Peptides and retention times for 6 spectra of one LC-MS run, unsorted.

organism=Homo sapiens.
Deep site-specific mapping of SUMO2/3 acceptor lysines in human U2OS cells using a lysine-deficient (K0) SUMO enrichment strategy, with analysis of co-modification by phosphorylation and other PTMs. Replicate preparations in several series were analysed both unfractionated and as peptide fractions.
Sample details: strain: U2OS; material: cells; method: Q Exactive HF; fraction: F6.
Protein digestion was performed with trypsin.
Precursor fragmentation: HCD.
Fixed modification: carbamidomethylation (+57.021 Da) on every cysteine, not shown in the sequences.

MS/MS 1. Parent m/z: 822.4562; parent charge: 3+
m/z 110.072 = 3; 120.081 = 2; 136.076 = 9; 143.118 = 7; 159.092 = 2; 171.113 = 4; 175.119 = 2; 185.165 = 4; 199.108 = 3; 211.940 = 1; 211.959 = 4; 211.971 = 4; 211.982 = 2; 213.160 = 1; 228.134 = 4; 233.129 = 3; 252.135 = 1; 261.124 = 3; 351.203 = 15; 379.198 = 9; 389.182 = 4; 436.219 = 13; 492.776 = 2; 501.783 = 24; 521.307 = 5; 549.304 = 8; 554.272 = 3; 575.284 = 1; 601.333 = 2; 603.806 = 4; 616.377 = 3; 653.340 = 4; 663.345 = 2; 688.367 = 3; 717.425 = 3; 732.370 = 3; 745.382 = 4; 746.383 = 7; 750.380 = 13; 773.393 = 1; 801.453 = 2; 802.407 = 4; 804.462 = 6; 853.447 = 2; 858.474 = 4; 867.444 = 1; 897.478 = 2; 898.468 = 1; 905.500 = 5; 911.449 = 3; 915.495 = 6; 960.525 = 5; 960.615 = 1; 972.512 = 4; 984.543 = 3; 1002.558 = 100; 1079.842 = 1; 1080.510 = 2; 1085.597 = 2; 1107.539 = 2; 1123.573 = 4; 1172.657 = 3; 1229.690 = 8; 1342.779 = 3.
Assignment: [Gln->pyro-Glu]-QPAVGINSPLYLGGIPTSTGLSALR (0.99)
Peak annotations:
ion	m/z
y1	175.119
y6	616.377
y7	717.425
y8	804.462
y9	905.500
y10	1002.558
y10^2	501.783
y12	1172.657
y13	1229.690
y14	1342.779
b4	379.198
b5	436.219
b6	549.304
b7	663.345
b8	750.380
b10	960.525
b11	1123.573
y10-H2O	984.543
y10-H2O^2	492.776
y16-NH3^2	801.453
b8-H2O	732.370
a3	252.135
a4	351.203
a6	521.307
AV-CO internal	143.118
AV internal	171.113
PT internal	199.108
IN internal	228.134
PLYLGG internal	601.333
imm(Y)	136.076
RT: 67.8 min

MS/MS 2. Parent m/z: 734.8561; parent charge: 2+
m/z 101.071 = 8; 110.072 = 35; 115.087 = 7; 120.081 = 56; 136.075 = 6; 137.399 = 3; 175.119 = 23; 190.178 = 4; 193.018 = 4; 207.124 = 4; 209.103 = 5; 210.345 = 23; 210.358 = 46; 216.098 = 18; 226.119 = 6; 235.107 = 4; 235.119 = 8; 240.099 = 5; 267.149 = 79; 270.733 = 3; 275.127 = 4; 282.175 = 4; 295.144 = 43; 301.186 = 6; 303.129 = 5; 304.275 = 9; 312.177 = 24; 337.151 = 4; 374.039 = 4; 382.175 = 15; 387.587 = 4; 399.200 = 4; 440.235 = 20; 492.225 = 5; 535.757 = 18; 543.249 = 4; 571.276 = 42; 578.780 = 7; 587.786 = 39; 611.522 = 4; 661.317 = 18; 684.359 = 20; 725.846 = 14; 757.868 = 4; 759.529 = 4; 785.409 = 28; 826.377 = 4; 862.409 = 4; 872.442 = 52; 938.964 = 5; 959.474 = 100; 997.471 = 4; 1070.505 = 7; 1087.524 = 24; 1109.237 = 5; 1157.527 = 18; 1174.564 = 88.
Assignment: FFSQSSTLMQHR (0.99)
Peak annotations:
ion	m/z
y1	175.119
y2	312.177
y3	440.235
y4	571.276
y5	684.359
y6	785.409
y7	872.442
y8	959.474
y9	1087.524
y10	1174.564
y10^2	587.786
y11^2	661.317
b2	295.144
b3	382.175
b10	1157.527
y9-NH3	1070.505
y9-NH3^2	535.757
y10-H2O^2	578.780
b4-H2O	492.225
a2	267.149
precursor-H2O^2	725.846
SQ internal	216.098
FS internal	235.107
SQS internal	303.129
imm(Q)	101.071
imm(H)	110.072
imm(F)	120.081
RT: 25.3 min

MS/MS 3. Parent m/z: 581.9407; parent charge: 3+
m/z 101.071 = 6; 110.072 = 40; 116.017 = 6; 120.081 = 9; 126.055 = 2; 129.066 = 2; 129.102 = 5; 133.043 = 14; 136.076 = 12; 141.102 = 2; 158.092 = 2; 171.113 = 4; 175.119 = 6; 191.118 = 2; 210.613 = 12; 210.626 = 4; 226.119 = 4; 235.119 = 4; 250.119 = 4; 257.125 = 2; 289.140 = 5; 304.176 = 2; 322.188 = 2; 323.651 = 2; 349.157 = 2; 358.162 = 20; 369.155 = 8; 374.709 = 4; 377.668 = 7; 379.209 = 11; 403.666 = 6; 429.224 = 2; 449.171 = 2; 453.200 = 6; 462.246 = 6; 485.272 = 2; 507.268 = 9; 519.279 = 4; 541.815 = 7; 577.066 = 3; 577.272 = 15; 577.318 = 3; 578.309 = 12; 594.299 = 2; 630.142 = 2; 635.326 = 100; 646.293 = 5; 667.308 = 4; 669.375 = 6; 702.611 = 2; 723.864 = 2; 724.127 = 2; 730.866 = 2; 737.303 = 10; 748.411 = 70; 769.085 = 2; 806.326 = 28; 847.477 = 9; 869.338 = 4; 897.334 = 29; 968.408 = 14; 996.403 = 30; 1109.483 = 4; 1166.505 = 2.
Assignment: RFSADCCVLGAQGFR (0.99)
Peak annotations:
ion	m/z
y1	175.119
y2	322.188
y3	379.209
y4	507.268
y5	578.309
y6	635.326
y7	748.411
y7^2	374.709
y8	847.477
b2	304.176
b4	462.246
b5	577.272
b5^2	289.140
b6	737.303
b6^2	369.155
b7	897.334
b7^2	449.171
b8	996.403
b9	1109.483
b10	1166.505
y1-NH3	158.092
a7	869.338
a8	968.408
GA internal	129.066
LG internal	171.113
GAQ internal	257.125
imm(Q)	101.071
imm(F)	120.081
imm(C(cam))	133.043
RT: 32.2 min

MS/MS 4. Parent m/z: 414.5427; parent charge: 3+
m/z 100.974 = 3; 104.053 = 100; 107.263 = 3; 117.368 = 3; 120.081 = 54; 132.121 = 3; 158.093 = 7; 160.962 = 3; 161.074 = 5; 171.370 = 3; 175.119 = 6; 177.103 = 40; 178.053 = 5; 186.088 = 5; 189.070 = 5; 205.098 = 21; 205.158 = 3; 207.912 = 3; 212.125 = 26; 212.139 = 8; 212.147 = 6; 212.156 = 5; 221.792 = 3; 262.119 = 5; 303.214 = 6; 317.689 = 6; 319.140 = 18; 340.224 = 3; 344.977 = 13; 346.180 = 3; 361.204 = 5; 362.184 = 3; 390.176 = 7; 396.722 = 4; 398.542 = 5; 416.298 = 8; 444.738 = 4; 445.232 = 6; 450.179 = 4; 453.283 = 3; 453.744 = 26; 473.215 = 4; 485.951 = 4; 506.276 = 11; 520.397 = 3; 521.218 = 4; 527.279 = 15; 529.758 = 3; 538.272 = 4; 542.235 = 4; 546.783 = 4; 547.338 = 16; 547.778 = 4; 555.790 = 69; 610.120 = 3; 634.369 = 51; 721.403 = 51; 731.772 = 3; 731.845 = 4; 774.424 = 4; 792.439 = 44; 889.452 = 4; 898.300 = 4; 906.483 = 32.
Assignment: MGFNASSMLRK (0.99)
Peak annotations:
ion	m/z
y2	303.214
y3	416.298
y4	547.338
y5	634.369
y5^2	317.689
y6	721.403
y6^2	361.204
y7	792.439
y7^2	396.722
y8	906.483
y8^2	453.744
y9^2	527.279
y10^2	555.790
b2	189.070
b4	450.179
b5	521.218
y7-H2O	774.424
y8-NH3	889.452
y8-H2O^2	444.738
y8-NH3^2	445.232
y10-H2O^2	546.783
a2	161.074
NA-CO internal	158.093
GF-CO internal	177.103
NA internal	186.088
GF internal	205.098
FN internal	262.119
GFN internal	319.140
GFNA internal	390.176
imm(M)	104.053
imm(F)	120.081
RT: 28.9 min

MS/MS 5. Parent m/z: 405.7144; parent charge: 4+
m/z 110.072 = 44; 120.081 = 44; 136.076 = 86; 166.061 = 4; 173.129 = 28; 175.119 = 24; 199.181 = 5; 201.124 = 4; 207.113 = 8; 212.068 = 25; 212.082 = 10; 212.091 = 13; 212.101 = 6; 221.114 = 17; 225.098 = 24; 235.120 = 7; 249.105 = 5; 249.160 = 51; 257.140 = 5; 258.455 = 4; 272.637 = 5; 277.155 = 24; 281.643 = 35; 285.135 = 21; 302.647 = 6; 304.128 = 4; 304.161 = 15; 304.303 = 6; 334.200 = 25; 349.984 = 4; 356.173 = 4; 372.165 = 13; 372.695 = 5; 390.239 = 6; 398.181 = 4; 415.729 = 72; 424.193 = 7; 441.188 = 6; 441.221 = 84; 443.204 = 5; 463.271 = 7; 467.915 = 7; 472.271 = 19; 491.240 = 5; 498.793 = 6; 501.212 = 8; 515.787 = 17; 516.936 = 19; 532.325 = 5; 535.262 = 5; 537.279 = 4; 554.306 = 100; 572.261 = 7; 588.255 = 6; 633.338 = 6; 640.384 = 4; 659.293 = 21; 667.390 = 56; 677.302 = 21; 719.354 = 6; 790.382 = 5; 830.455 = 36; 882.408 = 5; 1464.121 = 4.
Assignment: AFHSFSLYLIHER (0.99)
Peak annotations:
ion	m/z
y1	175.119
y2	304.161
y3	441.221
y3^2	221.114
y4	554.306
y5	667.390
y5^2	334.200
y6	830.455
y6^2	415.729
y7^2	472.271
y8^2	515.787
y11^3	467.915
y12^3	516.936
b3	356.173
b4	443.204
b6	677.302
b7	790.382
y3-NH3	424.193
y4-NH3	537.279
y7-H2O^2	463.271
b5-H2O	572.261
b6-H2O	659.293
SL-CO internal	173.129
SL internal	201.124
HS internal	225.098
LY-CO internal	249.160
FH-CO internal	257.140
LY internal	277.155
FH internal	285.135
FHS internal	372.165
LYL internal	390.239
imm(H)	110.072
imm(F)	120.081
imm(Y)	136.076
RT: 39.9 min

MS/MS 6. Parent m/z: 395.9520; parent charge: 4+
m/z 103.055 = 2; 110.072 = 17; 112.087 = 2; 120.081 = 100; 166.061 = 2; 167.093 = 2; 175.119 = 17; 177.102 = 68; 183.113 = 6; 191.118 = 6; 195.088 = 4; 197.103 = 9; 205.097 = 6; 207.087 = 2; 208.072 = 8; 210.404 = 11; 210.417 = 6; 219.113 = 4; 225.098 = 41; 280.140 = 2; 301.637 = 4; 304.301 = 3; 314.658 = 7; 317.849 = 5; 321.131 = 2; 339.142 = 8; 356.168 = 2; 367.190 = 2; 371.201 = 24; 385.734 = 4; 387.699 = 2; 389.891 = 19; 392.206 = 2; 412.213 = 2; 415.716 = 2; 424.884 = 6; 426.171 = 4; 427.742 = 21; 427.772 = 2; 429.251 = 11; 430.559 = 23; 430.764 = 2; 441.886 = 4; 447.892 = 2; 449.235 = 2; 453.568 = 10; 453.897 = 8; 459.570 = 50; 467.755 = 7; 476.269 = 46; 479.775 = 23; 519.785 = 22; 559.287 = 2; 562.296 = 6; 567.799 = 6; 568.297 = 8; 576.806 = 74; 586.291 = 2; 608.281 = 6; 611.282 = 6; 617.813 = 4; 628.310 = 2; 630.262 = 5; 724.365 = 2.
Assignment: GFSHNSPLICHRR (0.99)
Peak annotations:
ion	m/z
y1	175.119
y4	628.310
y4^2	314.658
y5^2	371.201
y6^2	427.742
y7^2	476.269
y7^3	317.849
y8^2	519.785
y9^2	576.806
y10^3	430.559
y11^3	459.570
b2	205.097
b6	630.262
y4-NH3	611.282
y5-NH3	724.365
y7-NH3^2	467.755
y9-H2O^2	567.799
y9-NH3^2	568.297
a2	177.102
SH-CO internal	197.103
SH-H2O internal	207.087
SH internal	225.098
SHN-H2O internal	321.131
SHN internal	339.142
SHNS internal	426.171
imm(H)	110.072
imm(R-NH3)	112.087
imm(F)	120.081
RT: 10.0 min